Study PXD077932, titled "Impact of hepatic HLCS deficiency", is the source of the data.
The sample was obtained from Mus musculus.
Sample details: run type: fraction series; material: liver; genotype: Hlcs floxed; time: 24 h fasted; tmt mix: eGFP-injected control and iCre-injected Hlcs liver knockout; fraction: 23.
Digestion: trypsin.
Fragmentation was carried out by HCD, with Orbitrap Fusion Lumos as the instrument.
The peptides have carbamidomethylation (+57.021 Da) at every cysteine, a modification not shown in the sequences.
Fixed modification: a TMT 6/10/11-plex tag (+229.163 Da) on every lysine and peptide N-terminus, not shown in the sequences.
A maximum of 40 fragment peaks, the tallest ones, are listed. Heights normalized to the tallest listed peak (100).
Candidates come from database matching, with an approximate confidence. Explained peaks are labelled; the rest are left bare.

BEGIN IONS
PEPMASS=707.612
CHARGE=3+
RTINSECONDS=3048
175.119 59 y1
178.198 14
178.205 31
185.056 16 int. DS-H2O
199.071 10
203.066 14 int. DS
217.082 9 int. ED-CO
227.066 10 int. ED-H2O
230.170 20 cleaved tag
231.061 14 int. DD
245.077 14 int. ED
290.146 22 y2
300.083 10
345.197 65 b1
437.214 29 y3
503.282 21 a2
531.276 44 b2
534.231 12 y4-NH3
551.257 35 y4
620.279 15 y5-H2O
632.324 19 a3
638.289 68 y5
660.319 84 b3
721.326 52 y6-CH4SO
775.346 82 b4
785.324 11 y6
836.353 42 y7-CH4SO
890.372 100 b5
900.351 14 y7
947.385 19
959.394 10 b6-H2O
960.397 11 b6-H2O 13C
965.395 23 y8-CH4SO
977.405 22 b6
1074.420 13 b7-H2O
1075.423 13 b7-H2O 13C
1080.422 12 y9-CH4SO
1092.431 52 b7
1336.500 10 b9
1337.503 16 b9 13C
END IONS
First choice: DWEDDSDEDM(ox)SNFDR (confidence 99%)
Molecular formula: C83[13C]4H122N21[15N]O38S | Cleavages seen: 14 of 14 | Protein: Prostaglandin E synthase 3 (Ptges3, Q9R0Q7) | Protein positions: 108-122 | Organism: Mus musculus | Observed mass: 2119.814 Da | Stretches of unproven order: none